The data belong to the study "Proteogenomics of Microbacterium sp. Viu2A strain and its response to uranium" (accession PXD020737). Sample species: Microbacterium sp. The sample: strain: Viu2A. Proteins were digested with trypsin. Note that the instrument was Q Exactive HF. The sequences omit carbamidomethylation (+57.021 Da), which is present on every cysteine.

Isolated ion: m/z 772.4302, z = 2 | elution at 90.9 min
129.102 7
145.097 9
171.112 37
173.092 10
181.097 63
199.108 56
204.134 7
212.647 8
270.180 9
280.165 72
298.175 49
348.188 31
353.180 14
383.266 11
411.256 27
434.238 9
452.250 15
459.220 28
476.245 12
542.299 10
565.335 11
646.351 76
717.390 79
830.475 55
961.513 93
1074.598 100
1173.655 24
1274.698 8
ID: TAPTVIMLAGLQGSGK
ID confidence: 99%
Other contenders: nothing close
Theoretical neutral mass: 1542.8440 Da | Matched intensity: 96%
Fragment assignments:
| m/z | ion |
|---|---|
| 129.102 | y1-18 |
| 145.097 | a2 |
| 171.112 | internal-GL |
| 173.092 | b2 |
| 181.097 | internal-PT-18 |
| 199.108 | internal-PT |
| 204.134 | y2 |
| 280.165 | internal-PTV-18 |
| 298.175 | internal-PTV |
| 348.188 | y4 |
| 353.180 | b4-18 |
| 411.256 | internal-PTVI |
| 452.250 | b5-18 |
| 459.220 | y5-17 |
| 476.245 | y5 |
| 542.299 | internal-PTVIM |
| 565.335 | b6-18 |
| 646.351 | y7 |
| 717.390 | y8 |
| 830.475 | y9 |
| 961.513 | y10 |
| 1074.598 | y11 |
| 1173.655 | y12 |
| 1274.698 | y13 |